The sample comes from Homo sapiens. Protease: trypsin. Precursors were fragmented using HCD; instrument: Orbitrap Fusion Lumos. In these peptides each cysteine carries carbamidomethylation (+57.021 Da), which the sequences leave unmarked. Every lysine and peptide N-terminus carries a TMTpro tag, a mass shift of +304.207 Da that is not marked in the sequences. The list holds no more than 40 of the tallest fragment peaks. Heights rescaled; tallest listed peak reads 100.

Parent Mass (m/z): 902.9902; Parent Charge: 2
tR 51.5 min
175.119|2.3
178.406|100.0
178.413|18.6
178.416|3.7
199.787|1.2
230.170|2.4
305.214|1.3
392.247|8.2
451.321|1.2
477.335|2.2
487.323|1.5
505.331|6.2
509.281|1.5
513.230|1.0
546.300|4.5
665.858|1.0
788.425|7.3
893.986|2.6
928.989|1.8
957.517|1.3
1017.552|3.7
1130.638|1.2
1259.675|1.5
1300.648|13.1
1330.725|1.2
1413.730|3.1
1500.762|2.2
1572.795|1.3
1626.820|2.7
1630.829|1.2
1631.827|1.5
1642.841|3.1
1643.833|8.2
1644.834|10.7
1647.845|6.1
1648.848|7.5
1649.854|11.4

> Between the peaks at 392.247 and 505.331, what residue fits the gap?
A residue mass of 113.084, that of leucine or isoleucine (L/I), matches the observed gap of 113.084.

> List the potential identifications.
1. SLPSVNDIEASVNR | 0.99

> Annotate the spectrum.
175.119 y1 | 305.214 cleaved tag | 392.247 b1 | 477.335 a2 | 487.323 b2-H2O | 505.331 b2 | 513.230 int. PSVND | 546.300 y5 | 788.425 y7 | 893.986 prec-H2O++ | 1017.552 b7 | 1130.638 b8 | 1259.675 b9 | 1300.648 y12 | 1330.725 b10 | 1413.730 y13

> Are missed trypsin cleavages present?
None.

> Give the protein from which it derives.
Centrosome-associated protein 350 (CEP350, Q5VT06), residues 2616 to 2629.